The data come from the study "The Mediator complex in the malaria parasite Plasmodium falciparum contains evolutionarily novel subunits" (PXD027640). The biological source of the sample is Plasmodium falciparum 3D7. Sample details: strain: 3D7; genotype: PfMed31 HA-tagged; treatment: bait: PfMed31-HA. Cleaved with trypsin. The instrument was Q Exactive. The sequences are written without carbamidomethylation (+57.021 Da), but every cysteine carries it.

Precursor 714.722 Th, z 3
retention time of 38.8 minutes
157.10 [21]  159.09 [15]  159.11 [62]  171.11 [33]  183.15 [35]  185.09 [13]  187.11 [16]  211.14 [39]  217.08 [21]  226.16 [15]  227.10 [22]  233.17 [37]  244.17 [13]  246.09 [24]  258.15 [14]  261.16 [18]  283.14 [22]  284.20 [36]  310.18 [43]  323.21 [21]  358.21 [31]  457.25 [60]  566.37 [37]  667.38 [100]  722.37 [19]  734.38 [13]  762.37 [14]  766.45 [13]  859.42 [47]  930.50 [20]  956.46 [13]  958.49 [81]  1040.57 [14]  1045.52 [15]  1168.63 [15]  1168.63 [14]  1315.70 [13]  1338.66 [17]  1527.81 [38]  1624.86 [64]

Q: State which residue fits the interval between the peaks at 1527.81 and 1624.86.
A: The residue matching the gap of 97.05 is proline (P), residue mass 97.05.

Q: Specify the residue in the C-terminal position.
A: K, that is, lysine.

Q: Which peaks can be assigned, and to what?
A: y2 +YK 310.18; y3 +F 457.25; y5 +PI 667.38; y6 +V 766.45; y8 +HH 1040.57; y9 +Q 1168.63; y12 +PYV 1527.81; y13 +P 1624.86; b2 +GL 171.11; b3 +I 284.20; int(PIF) 358.21; int(PPYVQH) 722.37; int(PYVQHH) 762.37

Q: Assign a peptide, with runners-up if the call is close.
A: GLIFSPPYVQHHVPIFYK
Estimated probability: 99%